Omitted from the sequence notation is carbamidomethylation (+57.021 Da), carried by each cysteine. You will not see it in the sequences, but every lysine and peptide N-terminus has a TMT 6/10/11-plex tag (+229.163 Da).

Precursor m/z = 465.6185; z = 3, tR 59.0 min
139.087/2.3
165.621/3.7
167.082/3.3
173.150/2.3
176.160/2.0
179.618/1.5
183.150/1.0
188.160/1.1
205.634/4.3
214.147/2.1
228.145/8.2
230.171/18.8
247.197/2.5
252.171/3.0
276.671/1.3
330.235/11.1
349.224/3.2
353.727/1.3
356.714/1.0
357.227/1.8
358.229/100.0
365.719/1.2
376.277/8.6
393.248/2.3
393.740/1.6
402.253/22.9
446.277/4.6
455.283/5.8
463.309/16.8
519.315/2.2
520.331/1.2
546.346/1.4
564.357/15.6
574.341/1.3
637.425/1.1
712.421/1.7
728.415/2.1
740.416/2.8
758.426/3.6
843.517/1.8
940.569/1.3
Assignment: QPAVAPGVTGLR (90%)
PTMs: only the fixed ones
Calculated monoisotopic mass: 1393.8244 Da
Precursor error: +6.6 ppm
Share of listed intensity explained: 52%
Bonds covered: 3 of 11
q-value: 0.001
From protein: Ubiquitin carboxyl-terminal hydrolase 49 (Usp49, Q6P9L4)
Neutral mass: 1393.834 Da
Annotated peaks: 446.277 is y4, 940.569 is y10, 519.315 is y11^2, 358.229 is b1, 455.283 is b2, 330.235 is a1, 230.171 is cleaved tag

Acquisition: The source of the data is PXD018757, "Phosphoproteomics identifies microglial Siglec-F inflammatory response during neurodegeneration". The sample material stems from Mus musculus. Sample details: method: TMT labelled, phosphopeptide enrichment, LC-MS/MS. Protein digestion was performed with trypsin. MS/MS fragmentation: HCD.